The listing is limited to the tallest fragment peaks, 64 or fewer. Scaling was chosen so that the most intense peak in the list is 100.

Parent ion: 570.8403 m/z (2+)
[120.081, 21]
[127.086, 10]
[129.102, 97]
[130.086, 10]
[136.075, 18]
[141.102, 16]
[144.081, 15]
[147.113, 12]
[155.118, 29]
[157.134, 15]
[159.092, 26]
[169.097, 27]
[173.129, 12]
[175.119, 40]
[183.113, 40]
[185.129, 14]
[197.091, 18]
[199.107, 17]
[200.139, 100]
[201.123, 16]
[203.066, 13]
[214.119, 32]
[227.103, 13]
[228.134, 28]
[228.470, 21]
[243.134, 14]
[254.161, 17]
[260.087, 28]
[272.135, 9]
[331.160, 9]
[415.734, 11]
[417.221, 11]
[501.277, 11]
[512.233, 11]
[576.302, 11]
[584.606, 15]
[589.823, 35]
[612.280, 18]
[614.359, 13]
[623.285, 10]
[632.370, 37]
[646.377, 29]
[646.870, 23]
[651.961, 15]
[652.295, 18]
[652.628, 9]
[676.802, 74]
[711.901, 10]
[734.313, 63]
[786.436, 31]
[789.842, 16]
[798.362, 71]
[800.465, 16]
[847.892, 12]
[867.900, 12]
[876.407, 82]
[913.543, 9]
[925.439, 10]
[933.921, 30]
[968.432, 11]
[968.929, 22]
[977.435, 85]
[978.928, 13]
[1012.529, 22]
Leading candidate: INLSVLGPATR - very likely
Chemical formula: C50H89N15O15
Precursor error: -0.2 ppm
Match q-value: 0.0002
Source protein: Probable ATP-dependent RNA helicase DHX34 (DHX34, Q14147)
Protein's organism: Homo sapiens
Interpreted peaks:
[120.081, 21] = n/a
[127.086, 10] = n/a
[129.102, 97] = n/a
[130.086, 10] = n/a
[136.075, 18] = n/a
[141.102, 16] = n/a
[144.081, 15] = n/a
[147.113, 12] = n/a
[155.118, 29] = n/a
[157.134, 15] = n/a
[159.092, 26] = n/a
[169.097, 27] = n/a
[173.129, 12] = n/a
[175.119, 40] = y1
[183.113, 40] = n/a
[185.129, 14] = n/a
[197.091, 18] = n/a
[199.107, 17] = n/a
[200.139, 100] = a2
[201.123, 16] = n/a
[203.066, 13] = n/a
[214.119, 32] = n/a
[227.103, 13] = n/a
[228.134, 28] = b2
[228.470, 21] = n/a
[243.134, 14] = n/a
[254.161, 17] = n/a
[260.087, 28] = n/a
[272.135, 9] = n/a
[331.160, 9] = n/a
[415.734, 11] = n/a
[417.221, 11] = n/a
[501.277, 11] = y5
[512.233, 11] = n/a
[576.302, 11] = n/a
[584.606, 15] = n/a
[589.823, 35] = n/a
[612.280, 18] = n/a
[614.359, 13] = y6
[623.285, 10] = n/a
[632.370, 37] = n/a
[646.377, 29] = n/a
[646.870, 23] = n/a
[651.961, 15] = n/a
[652.295, 18] = n/a
[652.628, 9] = n/a
[676.802, 74] = n/a
[711.901, 10] = n/a
[734.313, 63] = n/a
[786.436, 31] = n/a
[789.842, 16] = n/a
[798.362, 71] = n/a
[800.465, 16] = y8
[847.892, 12] = n/a
[867.900, 12] = n/a
[876.407, 82] = n/a
[913.543, 9] = y9
[925.439, 10] = n/a
[933.921, 30] = n/a
[968.432, 11] = n/a
[968.929, 22] = n/a
[977.435, 85] = n/a
[978.928, 13] = n/a
[1012.529, 22] = n/a

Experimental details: The analysed material came from Homo sapiens. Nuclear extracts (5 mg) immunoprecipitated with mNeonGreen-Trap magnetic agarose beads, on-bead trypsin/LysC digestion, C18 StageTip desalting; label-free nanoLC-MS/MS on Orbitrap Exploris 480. Sample details: strain: HEK-293T; material: nuclear extract; extract: mNeonGreen-Trap immunoprecipitation. enzyme=trypsin. Spectra were acquired by HCD fragmentation; the instrument was Orbitrap Exploris 480.